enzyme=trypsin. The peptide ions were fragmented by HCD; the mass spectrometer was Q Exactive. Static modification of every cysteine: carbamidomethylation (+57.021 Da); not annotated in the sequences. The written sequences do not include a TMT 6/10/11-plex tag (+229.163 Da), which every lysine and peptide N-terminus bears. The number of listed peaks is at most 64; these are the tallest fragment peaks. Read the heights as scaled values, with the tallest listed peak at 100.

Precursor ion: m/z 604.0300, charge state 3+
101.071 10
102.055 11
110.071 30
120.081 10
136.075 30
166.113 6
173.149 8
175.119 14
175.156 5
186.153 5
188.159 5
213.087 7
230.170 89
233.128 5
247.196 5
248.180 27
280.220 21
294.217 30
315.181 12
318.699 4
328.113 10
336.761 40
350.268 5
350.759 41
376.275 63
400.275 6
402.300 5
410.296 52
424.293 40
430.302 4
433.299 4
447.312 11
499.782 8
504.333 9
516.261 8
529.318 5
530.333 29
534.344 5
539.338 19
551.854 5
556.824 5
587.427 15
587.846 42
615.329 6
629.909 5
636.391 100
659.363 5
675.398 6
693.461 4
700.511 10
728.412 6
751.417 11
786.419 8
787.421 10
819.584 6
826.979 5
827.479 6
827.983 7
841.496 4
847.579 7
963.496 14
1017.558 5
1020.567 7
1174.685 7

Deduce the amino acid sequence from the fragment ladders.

For the precursor at m/z 604.0300 in charge state 3+, the neutral mass is 1809.068 Da.

y-ion series, C-terminus onward, starting at 19.018 (water plus a proton):
y1 376.275: +357.257 = K(+229.16)
y2 539.338: +163.063 = Y
y3 636.391: +97.053 = P
y4 751.417: +115.026 = D
y6 963.496: +212.079 = possibly D + P
Gap between the last y ion and the whole peptide (MH+): 846.58 = an unresolved gap

From a start of one proton (1.007), the b ions read from the N-terminal end:
b1 587.427: +586.420 = K(+229.16) with the terminal +229.16
b2 700.511: +113.084 = L/I
b3 847.579: +147.068 = F
b? 1174.685: +327.106 = an unresolved gap
Step from the final b ion to the whole peptide (MH+ - H2O): 617.38 = an unresolved gap

Result: KLF[212.079 Da]DPYK, incomplete where a mass is shown. L stands for leucine or isoleucine, which have the same mass.

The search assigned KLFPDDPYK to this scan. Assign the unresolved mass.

Gap 212.079 -> PD (212.080)
Total: 1809.065 Da calculated, 1809.068 Da from the precursor.

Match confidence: very strong
Peak annotations: 636.391 y3+, 230.170 intact tag, 376.275 y1+, 587.846 b6++, 350.759 b2++, 424.293 b3++, 294.217 b1++, 136.075 imm. Y, 530.333 b5++, 539.338 y2+, 587.427 b1+, 963.496 y6+, 751.417 y4+, 120.081 imm. F, 700.511 b2+, 328.113 int. PDD, 213.087 int. PD, 847.579 b3+, 1174.685 b6+, 819.584 a3+, 318.699 y3++